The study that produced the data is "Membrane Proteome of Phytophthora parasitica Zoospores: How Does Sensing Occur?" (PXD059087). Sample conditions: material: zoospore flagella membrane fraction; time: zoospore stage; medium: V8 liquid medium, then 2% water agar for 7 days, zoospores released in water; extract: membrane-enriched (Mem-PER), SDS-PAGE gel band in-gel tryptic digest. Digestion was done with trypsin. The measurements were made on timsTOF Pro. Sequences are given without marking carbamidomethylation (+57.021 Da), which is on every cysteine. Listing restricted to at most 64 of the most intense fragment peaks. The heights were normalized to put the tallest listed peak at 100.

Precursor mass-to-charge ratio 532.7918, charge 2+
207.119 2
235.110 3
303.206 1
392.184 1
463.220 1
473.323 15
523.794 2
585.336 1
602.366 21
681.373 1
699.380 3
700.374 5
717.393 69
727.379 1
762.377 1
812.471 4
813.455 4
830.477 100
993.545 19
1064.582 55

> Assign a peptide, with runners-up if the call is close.
AYLDEGLKR, probability 99%

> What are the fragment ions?
y4 (473.323), y5 (602.366), y6 (717.393), y7 (830.477), y8 (993.545), b2 (235.110), b4 (463.220), b7 (762.377), y5-NH3 (585.336), y6-H2O (699.380), y6-NH3 (700.374), y7-H2O (812.471), y7-NH3 (813.455), parent-H2O^2+ (523.794), parent (1064.582), internal YLD (392.184)

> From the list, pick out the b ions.
b2, b4 and b7.